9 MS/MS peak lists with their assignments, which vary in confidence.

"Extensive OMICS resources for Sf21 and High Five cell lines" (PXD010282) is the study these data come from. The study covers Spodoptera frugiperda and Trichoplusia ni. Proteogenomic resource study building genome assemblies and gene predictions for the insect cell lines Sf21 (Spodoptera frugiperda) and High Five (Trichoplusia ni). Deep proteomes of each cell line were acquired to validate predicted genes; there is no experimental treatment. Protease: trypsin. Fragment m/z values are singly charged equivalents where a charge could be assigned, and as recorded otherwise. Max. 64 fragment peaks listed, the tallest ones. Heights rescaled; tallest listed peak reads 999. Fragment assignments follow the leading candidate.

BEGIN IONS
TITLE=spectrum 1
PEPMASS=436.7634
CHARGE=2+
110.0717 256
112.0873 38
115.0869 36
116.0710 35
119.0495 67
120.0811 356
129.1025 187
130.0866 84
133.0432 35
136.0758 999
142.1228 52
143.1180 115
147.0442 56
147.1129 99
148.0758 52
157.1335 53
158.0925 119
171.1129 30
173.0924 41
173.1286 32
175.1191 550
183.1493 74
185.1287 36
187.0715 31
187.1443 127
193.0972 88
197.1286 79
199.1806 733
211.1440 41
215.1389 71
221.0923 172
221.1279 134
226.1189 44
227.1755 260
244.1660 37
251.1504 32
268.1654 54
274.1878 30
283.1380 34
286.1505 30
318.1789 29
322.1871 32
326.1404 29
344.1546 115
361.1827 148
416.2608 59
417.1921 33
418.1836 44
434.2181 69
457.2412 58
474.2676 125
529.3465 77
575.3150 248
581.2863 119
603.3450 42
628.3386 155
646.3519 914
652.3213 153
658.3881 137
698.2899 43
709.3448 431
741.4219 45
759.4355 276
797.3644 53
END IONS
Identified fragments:
ion	m/z
R-17 immonium	112.0873
IG-28 internal	143.1180
LA-28 internal	157.1335
y1-17	158.0925
IG internal	171.1129
AT internal	173.0924
y1	175.1191
LA internal	185.1287
GE internal	187.0715
TI-28 internal	187.1443
TI-18 internal	197.1286
a2	199.1806
TI internal	215.1389
b2	227.1755
y2-18	286.1505
y3-17	344.1546
y3	361.1827
y4-17	457.2412
y4	474.2676
y5	575.3150
y6-18	628.3386
y6	646.3519
y7-18	741.4219
y7	759.4355
Sequence: LLATIGER
Confidence: 0.98
Elemental formula: C38H69N11O12

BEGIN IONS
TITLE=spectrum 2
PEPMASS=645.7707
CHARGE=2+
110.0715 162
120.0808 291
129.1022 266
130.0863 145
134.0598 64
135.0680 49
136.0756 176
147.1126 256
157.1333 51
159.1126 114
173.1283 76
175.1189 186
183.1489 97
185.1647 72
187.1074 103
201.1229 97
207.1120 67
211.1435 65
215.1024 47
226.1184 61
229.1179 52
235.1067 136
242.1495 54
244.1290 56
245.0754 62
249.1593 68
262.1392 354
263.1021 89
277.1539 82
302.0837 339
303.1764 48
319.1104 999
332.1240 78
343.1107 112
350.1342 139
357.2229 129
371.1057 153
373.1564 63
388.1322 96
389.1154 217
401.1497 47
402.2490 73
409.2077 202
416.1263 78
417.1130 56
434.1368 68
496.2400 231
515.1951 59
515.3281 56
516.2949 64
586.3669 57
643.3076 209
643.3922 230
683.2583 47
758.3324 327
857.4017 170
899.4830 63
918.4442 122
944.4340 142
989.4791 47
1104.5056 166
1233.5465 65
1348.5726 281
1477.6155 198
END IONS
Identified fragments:
ion	m/z
H immonium	110.0715
y1	175.1189
b4-18	416.1263
b4	434.1368
b5-18	515.1951
y6	758.3324
y7	857.4017
Sequence: GESC[Carbamidomethyl]VGQHTC[Carbamidomethyl]R
Confidence: 0.60

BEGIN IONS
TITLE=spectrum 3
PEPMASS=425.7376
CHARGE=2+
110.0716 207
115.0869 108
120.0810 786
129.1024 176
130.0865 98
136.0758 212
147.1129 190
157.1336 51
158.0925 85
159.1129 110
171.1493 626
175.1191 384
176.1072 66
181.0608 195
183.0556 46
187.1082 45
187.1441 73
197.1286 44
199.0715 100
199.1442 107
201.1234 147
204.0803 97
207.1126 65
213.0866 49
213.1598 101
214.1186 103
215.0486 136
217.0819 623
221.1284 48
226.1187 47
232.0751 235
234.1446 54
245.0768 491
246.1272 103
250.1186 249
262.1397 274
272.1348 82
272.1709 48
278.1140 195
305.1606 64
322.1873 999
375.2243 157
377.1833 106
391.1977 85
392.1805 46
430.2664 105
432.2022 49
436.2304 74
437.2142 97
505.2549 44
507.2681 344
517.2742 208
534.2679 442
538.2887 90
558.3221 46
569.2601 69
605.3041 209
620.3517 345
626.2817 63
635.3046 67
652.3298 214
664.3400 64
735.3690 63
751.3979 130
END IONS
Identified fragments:
ion	m/z
y1-18	129.1024
y1-17	130.0865
Y immonium	136.0758
y1	147.1129
a2	171.1493
b2	199.1442
y2	262.1397
y3	375.2243
y4	538.2887
y5-17	635.3046
y5	652.3298
y6	751.3979
Sequence: VVNYLDK
Confidence: 0.95
Elemental formula: C39H63N9O12
Protein's organism: Spodoptera frugiperda

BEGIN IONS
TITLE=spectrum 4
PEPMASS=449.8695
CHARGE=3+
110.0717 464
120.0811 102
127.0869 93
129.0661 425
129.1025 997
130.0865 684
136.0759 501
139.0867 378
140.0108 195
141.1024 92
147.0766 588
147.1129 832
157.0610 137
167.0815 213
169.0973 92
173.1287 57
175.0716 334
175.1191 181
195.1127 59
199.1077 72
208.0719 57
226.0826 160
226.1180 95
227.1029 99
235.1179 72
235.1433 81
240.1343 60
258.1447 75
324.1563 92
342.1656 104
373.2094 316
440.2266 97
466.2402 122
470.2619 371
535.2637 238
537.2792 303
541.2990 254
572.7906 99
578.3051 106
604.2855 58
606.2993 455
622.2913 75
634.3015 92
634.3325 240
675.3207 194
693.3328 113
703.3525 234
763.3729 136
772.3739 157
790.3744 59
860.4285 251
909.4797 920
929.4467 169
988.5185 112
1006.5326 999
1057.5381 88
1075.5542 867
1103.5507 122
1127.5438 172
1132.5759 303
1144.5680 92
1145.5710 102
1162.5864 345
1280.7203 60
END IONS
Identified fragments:
ion	m/z
y1-18	129.1025
y1-17	130.0865
y1	147.1129
y2-18	258.1447
Sequence: QC[Carbamidomethyl]ASEPQDREK
Confidence: 0.55

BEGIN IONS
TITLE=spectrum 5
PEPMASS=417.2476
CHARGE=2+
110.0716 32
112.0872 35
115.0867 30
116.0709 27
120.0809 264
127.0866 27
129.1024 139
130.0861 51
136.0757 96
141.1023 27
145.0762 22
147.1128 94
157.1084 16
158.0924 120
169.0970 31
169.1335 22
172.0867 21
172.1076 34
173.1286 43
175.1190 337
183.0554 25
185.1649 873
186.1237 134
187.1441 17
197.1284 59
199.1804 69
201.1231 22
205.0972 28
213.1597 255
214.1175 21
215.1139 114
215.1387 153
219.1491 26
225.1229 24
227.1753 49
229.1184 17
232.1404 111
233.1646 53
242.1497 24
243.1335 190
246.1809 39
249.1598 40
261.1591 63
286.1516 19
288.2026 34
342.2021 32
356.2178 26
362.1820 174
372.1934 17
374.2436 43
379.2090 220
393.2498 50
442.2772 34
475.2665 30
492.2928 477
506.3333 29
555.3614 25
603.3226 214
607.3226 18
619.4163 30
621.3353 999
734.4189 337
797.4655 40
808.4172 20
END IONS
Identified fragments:
ion	m/z
R-17 immonium	112.0872
F immonium	120.0809
y1-18	157.1084
y1-17	158.0924
y1	175.1190
a2	185.1649
FG internal	205.0972
b2	213.1597
y2-17	215.1139
LE-28 internal	215.1387
LE-18 internal	225.1229
y2	232.1404
LF-28 internal	233.1646
LE internal	243.1335
LF internal	261.1591
b3	342.2021
LEL internal	356.2178
y3-17	362.1820
y3	379.2090
y4-17	475.2665
y4	492.2928
y5-18	603.3226
y5	621.3353
y6	734.4189
Sequence: VLELFGR
Confidence: 0.95
Elemental formula: C39H64N10O10

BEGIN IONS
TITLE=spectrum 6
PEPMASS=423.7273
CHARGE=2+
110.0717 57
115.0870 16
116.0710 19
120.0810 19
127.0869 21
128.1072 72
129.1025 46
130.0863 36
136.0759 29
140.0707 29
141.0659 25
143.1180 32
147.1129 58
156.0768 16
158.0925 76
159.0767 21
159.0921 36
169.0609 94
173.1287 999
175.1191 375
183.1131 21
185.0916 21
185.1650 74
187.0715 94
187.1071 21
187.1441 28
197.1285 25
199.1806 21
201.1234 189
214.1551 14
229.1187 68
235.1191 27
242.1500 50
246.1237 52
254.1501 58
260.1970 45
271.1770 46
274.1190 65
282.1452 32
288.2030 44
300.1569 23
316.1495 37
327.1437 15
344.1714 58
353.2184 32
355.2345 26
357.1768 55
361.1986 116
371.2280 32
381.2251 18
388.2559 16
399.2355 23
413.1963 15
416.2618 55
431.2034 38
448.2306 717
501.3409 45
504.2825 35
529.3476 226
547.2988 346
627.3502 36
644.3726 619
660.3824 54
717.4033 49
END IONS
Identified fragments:
ion	m/z
y1-17	158.0925
a2	159.0767
W immonium	159.0921
b2-18	169.0609
y1	175.1191
b2	187.0715
b3-18	282.1452
b3	300.1569
y2-17	344.1714
y2	361.1986
y3-17	431.2034
y3	448.2306
y4	547.2988
y5	660.3824
y6	717.4033
Sequence: EGLVSWR
Confidence: 0.98
Elemental formula: C38H59N11O11
Protein's organism: Spodoptera frugiperda

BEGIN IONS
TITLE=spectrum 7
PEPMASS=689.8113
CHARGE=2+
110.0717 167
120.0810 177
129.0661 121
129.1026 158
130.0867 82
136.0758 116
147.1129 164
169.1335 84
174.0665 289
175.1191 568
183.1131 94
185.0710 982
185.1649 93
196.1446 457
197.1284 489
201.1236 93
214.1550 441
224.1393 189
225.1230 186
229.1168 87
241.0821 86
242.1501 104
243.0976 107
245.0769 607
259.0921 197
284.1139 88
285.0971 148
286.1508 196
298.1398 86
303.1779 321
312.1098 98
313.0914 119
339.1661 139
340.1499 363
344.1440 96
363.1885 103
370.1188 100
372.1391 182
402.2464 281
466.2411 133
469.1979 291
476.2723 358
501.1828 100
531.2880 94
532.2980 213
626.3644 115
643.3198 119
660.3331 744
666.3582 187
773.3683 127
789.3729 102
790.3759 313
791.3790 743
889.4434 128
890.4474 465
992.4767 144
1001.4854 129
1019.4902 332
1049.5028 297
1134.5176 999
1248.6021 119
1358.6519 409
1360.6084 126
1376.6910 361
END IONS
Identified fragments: -
Sequence: no peptide assigned

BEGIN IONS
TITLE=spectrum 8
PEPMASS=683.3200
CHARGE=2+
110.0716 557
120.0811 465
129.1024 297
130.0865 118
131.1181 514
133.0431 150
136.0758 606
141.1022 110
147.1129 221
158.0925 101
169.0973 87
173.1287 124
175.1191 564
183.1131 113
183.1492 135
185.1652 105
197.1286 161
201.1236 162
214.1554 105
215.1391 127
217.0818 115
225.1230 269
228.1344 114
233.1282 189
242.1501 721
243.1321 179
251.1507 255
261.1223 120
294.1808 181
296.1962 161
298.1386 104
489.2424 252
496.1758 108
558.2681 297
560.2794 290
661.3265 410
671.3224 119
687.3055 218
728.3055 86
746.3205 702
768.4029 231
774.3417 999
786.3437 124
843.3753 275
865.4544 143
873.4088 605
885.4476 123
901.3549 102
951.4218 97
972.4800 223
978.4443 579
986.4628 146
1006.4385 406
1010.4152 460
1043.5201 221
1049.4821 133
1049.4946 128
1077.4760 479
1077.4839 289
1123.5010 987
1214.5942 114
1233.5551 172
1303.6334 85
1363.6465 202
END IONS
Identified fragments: -
Sequence: not identified

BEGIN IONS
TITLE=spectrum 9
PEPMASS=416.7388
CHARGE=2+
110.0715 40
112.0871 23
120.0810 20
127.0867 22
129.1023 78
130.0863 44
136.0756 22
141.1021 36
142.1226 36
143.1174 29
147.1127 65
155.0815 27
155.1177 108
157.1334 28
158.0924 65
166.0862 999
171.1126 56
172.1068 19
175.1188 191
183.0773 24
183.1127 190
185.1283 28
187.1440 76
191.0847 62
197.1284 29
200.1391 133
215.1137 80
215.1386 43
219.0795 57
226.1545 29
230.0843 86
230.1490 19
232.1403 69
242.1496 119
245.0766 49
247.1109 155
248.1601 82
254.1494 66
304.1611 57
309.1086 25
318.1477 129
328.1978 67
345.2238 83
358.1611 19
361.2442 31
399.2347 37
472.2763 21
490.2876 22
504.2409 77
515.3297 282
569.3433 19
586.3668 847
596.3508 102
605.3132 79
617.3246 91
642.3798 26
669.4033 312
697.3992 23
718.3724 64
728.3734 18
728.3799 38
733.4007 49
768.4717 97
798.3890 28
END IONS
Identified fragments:
ion	m/z
R-17 immonium	112.0871
y1-17	158.0924
y1	175.1188
b2-64	183.1127
y2-17	215.1137
y2	232.1403
AVA internal	242.1496
b2	247.1109
b3-64	254.1494
b3	318.1477
y3-17	328.1978
y3	345.2238
y4-17	399.2347
y5	515.3297
y6-17	569.3433
y6	586.3668
y7-64	669.4033
y7	733.4007
Sequence: VM[Oxidation]AVALGR
Confidence: 0.95
Elemental formula: C35H65N11O10S